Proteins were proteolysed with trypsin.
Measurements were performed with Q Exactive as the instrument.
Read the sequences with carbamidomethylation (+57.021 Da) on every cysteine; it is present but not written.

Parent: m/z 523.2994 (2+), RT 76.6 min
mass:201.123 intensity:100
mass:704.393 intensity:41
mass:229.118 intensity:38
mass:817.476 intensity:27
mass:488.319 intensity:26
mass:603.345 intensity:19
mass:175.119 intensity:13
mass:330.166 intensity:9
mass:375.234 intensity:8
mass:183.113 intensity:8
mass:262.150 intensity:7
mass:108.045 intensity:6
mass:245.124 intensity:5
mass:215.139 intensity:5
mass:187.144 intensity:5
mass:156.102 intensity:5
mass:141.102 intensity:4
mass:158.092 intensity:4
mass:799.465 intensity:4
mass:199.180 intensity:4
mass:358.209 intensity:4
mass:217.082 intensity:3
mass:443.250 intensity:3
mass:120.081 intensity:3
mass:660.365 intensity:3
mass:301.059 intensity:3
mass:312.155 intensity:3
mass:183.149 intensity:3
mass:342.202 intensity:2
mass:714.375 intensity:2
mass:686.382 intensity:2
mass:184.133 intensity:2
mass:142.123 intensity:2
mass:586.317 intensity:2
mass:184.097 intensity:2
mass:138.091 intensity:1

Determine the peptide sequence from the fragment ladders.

For the precursor at m/z 523.2994 in charge state 2+, the neutral mass is 1044.584 Da.

Reading from the C-terminal end, the y series starts at water plus a proton (19.018):
y1 175.119: +156.101 = R
y2 262.150: +87.031 = S
y3 375.234: +113.084 = L/I
y4 488.319: +113.085 = L/I
y5 603.345: +115.026 = D
y6 704.393: +101.048 = T
y7 817.476: +113.083 = L/I
The whole peptide (MH+) lies 228.12 above the last y ion, matching a gap, perhaps D + L/I, or E + V

For the b series, read from the N-terminus and start from a proton (1.007):
b2 229.118: +228.111 = a gap, perhaps D + L/I, or E + V, or M + P
b3 342.202: +113.084 = L/I
b4 443.250: +101.048 = T

Partial sequence: <gap 228.111>LTDLLSR. Read L as L or I.

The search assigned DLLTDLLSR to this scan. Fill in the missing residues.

228.111 = DL (calculated 228.111)
The whole peptide comes to 1044.582 Da, against 1044.584 measured.

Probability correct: 0.99
Fragment matches: 175.119 [y1]; 262.150 [y2]; 375.234 [y3]; 488.319 [y4]; 603.345 [y5]; 704.393 [y6]; 817.476 [y7]; 229.118 [b2]; 342.202 [b3]; 443.250 [b4]; 158.092 [y1-NH3]; 245.124 [y2-NH3]; 358.209 [y3-NH3]; 586.317 [y5-NH3]; 686.382 [y6-H2O]; 799.465 [y7-H2O]; 201.123 [a2]; 187.144 [int(LT-CO)]; 215.139 [int(LT)]; 217.082 [int(TD)]; 312.155 [int(LTD-H2O)]; 330.166 [int(LTD)]